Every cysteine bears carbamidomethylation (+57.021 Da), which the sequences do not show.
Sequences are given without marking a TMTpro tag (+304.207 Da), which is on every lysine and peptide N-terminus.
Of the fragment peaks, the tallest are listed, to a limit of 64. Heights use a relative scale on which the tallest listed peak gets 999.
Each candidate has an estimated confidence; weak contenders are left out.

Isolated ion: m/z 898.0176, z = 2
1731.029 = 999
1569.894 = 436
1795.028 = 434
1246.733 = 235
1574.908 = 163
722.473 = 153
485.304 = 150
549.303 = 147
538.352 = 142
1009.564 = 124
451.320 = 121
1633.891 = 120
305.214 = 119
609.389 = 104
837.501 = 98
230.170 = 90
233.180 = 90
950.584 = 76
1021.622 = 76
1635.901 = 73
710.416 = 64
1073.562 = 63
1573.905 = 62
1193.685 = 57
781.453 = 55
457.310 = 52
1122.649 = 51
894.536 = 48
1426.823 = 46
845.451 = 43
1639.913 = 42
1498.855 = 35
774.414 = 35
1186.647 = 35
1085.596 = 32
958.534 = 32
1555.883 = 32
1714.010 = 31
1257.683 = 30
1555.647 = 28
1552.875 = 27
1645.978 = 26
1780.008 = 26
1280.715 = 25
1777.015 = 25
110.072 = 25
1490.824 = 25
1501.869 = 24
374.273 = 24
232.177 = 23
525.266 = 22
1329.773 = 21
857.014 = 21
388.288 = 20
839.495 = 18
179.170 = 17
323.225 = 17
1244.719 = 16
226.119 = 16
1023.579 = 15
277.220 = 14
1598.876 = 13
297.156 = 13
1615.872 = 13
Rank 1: PM[Oxidation]PQALDLASK
Match probability: 80%
Also possible: P[Oxidation]MPQALDLASK (20%)
Protein: Alpha-2-macroglobulin-like protein 1 (LOC103063139, A0A9F5J6T7)
Residues: 749-759
Measured neutral mass: 1794.021 Da
Fragment assignments under the best match:
mz,ion
451.320,y1
538.352,y2
609.389,y3
722.473,y4
837.501,y5
950.584,y6
1021.622,y7
1246.733,y9
549.303,b2
774.414,b4
845.451,b5
958.534,b6
1073.562,b7
1186.647,b8
1257.683,b9
1329.773,y10-CH4SO
485.304,b2-CH4SO
710.416,b4-CH4SO
781.453,b5-CH4SO
894.536,b6-CH4SO
1009.564,b7-CH4SO
1122.649,b8-CH4SO
1193.685,b9-CH4SO
1280.715,b10-CH4SO
374.273,a1
1795.028,precursor
297.156,PQA internal
525.266,PQALD internal
305.214,whole tag

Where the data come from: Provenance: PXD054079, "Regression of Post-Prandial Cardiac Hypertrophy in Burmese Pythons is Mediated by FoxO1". The analysed material came from Python bivittatus. Sample conditions: material: heart ventricle tissue; mixed: pooled feeding timepoints (TMT multiplex). Proteins were digested with trypsin. Mass spectrometer: Q Exactive HF-X. Fragment peaks have been charge-reduced to 1+ wherever their charge could be determined.